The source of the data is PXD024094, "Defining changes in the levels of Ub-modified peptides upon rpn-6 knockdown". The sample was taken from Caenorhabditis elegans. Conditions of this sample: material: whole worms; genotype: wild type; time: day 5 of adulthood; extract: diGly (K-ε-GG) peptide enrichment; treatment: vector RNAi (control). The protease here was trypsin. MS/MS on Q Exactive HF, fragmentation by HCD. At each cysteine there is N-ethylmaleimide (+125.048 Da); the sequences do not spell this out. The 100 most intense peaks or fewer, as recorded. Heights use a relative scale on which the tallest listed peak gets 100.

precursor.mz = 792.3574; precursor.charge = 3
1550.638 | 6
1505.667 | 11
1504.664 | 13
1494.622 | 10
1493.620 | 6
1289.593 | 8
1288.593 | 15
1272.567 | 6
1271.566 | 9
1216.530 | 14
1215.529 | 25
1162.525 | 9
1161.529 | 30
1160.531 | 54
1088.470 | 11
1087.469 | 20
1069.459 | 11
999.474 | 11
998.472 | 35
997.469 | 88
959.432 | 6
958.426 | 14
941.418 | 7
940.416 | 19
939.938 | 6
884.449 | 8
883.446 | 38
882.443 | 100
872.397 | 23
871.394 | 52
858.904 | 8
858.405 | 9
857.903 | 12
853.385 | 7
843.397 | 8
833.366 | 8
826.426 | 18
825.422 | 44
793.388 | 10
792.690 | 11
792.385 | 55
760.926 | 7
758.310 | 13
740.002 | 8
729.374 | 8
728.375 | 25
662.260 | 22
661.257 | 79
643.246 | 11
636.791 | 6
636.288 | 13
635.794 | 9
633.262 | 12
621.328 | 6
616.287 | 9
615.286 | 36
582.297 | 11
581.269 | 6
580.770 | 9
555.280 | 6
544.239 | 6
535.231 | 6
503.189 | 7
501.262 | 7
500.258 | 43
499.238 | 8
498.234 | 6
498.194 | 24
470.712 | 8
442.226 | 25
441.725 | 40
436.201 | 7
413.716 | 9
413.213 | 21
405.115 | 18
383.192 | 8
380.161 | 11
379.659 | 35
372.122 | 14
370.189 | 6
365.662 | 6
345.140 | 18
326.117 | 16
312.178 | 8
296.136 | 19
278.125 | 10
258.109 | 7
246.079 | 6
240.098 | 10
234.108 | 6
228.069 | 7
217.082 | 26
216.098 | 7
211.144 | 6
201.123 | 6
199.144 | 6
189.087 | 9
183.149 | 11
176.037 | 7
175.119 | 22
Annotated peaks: y1 at 175.119; int. PI-CO at 183.149; int. ST at 189.087; int. IS at 201.123; int. PI at 211.144; int. SE at 217.082; int. EQ-H2O at 240.098; int. EQ at 258.109; b3-H2O at 278.125; b3 at 296.136; y2 at 312.178; int. SEQ at 345.140; b7++ at 379.659; b7++ iso1 at 380.161; int. DGPL at 383.192; y7++ at 413.213; y7++ iso1 at 413.716; b8++ at 436.201; y8++ at 441.725; y8++ iso1 at 442.226; b9-H2O++ at 470.712; b5 at 498.194; y9++ at 499.238; y4 at 500.258; y4 iso1 at 501.262; int. HSDY at 503.189; b10-H2O++ at 535.231; b10++ at 544.239; int. PISEQ at 555.280; y10++ at 580.770; y10++ iso1 at 581.269; y5 at 615.286; y5 iso1 at 616.287; a6 at 633.262; y11-H2O++ at 635.794; y11-NH3++ at 636.288; y11-NH3++ iso1 at 636.791; b6-H2O at 643.246; b6 at 661.257; b6 iso1 at 662.260; y6 at 728.375; y6 iso1 at 729.374; b7 at 758.310; y7 at 825.422; y7 iso1 at 826.426; a8 at 843.397; b8-H2O at 853.385; y15++ at 857.903; y15++ iso1 at 858.405; y15++ iso2 at 858.904; b8 at 871.394; b8 iso1 at 872.397; y8 at 882.443; y8 iso1 at 883.446; y8 iso2 at 884.449; b9-H2O at 940.416; b9-H2O iso1 at 941.418; b9 at 958.426; b9 iso1 at 959.432; y9 at 997.469; y9 iso1 at 998.472; y9 iso2 at 999.474; b10-H2O at 1069.459; b10 at 1087.469; b10 iso1 at 1088.470; y10 at 1160.531; y10 iso1 at 1161.529; y10 iso2 at 1162.525; b11 at 1215.529; b11 iso1 at 1216.530; y11-NH3 at 1271.566; y11-NH3 iso1 at 1272.567; y11 at 1288.593; y11 iso1 at 1289.593; b13 at 1493.620; b13 iso1 at 1494.622; y13 at 1504.664; y13 iso1 at 1505.667; b14 at 1550.638
Sequence: SAHSDYPISEQYDGPLDSTHR
Reliability: almost certain
Alternative assignments: none found
Modifications: none | Elemental formula: C101H147N29O38 | Theoretical neutral mass: 2374.0462 Da | Mass error: +1.8 ppm | Explained intensity: 86% | Cleavages seen: 16 of 20 | Precursor neutral mass: 2374.050 Da | Peptide ends: one end was not made by the enzyme | Stretches of unproven order: S1-H3, S4-D5, S18-T19